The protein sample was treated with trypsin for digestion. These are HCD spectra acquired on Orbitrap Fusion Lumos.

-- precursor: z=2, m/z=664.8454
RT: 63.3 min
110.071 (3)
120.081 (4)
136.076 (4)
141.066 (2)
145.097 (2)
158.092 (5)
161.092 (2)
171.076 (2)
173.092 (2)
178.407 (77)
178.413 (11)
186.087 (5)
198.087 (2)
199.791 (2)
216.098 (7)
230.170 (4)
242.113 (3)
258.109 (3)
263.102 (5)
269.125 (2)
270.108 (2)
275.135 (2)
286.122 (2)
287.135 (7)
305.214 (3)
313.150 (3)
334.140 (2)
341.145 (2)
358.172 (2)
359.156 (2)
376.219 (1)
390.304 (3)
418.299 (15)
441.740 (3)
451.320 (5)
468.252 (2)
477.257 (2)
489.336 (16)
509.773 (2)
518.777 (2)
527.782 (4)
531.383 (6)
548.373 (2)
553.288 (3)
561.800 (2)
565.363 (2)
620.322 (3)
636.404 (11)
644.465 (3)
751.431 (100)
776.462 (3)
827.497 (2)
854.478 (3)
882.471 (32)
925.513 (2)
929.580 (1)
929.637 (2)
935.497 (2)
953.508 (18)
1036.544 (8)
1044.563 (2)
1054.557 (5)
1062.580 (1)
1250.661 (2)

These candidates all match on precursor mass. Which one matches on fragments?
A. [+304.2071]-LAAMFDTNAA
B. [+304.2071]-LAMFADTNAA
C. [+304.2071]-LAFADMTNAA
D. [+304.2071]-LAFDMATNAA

D, i.e. [+304.2071]-LAFDMATNAA. Tally of matched b and y ions: 6 for A, 6 for B, 7 for C and 9 for D.

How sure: 99%
Labelled peaks:
b4 751.431
b5 882.471
b6 953.508
b2 489.336
b1 418.299
b3 636.404
b7-18 1036.544
TN internal 216.098
ATN internal 287.135
b7 1054.557
NA-28 internal 158.092
NA internal 186.087
FD internal 263.102
immonium F 120.081
a5 854.478
tag ion 305.214
y3-17 258.109
a1 390.304
y3 275.135
TN-18 internal 198.087
y2 161.092
a6 925.513
y4-17 359.156
ATN-18 internal 269.125
AT internal 173.092
b6-18 935.497
y4-18 358.172
AFD internal 334.140
AT-28 internal 145.097